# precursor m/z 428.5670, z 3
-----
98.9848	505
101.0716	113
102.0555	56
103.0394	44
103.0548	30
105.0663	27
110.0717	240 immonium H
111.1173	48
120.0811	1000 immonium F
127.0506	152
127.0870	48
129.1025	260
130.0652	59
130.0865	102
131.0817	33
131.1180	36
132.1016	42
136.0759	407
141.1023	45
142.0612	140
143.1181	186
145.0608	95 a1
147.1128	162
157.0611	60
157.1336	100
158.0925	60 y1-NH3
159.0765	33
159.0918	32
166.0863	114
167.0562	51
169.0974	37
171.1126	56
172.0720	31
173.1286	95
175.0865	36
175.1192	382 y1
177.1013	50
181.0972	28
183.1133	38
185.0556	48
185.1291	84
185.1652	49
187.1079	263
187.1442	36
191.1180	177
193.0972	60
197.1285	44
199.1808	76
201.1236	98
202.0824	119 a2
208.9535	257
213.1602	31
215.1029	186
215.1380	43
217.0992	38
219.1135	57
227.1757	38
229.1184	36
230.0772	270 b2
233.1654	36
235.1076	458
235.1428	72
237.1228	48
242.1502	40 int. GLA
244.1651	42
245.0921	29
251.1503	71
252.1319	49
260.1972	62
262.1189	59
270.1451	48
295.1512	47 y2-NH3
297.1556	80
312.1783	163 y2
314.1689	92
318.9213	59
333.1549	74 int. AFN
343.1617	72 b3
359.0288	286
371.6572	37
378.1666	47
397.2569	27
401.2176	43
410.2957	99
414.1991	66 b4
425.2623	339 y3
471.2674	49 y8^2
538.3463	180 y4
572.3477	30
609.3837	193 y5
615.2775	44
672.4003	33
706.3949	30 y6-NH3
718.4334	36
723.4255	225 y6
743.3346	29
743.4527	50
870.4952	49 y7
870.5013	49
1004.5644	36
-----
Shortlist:
- (+57.02)-DGLAFNALIHR (tentative, 60%)
- D(+57.02)GLAFNALIHR (doubtful, 10%)
- other (doubtful, 30%)
Positional isomers that this scan does not fully resolve.
Precursor neutral mass: 1282.679 Da

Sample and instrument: Derived from Mus musculus. Sample details: strain: NOD; material: pancreatic islets. The proteins underwent trypsin digestion. MS used: timsTOF. Charge deconvolution was applied to those fragments whose charge was readable.